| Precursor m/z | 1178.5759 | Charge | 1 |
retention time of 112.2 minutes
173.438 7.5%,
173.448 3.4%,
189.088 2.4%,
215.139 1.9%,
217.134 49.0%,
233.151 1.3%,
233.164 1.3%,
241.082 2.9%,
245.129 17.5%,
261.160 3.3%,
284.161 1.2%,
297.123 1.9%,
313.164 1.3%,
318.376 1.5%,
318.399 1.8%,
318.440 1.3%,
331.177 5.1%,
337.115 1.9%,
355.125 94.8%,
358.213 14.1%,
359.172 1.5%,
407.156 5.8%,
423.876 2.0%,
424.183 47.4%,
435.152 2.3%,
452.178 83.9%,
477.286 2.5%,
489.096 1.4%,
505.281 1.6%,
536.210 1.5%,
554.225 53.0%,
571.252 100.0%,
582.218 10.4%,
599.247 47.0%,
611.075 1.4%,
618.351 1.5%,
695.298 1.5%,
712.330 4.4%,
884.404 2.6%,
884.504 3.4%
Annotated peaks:
189.088 → int(ST)
215.139 → y2-H2O
217.134 → int(PF-CO)
233.151 → y2
233.164 → int(FL-CO)
241.082 → b2
245.129 → int(PF)
261.160 → int(FL)
355.125 → b3
358.213 → int(PFL)
359.172 → int(NPF)
424.183 → a4
452.178 → b4
505.281 → int(PFLF)
571.252 → a5
582.218 → b5-NH3
599.247 → b5
695.298 → b6-NH3
712.330 → b6
Shortlist:
1) (pyro)-QENPFLFSTI - almost certain
Modifications: cyclisation to pyroglutamate on the N-terminus | Molecular formula: C56H79N11O17 | Calculated mass: 1177.5655 Da | Matched intensity: 82% | Cleavages seen: 6 of 9 | Protein: THAP domain-containing protein 5 (THAP5, Q7Z6K1) | Protein's organism: Homo sapiens | Observed mass: 1177.569 Da | Order not shown by the fragments: Q1-E2, F7-S8, T9-I10

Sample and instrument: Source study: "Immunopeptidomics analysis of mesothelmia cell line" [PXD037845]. Organism: Homo sapiens. Enzyme field: none; sample not digested. MS instrument: Orbitrap Fusion.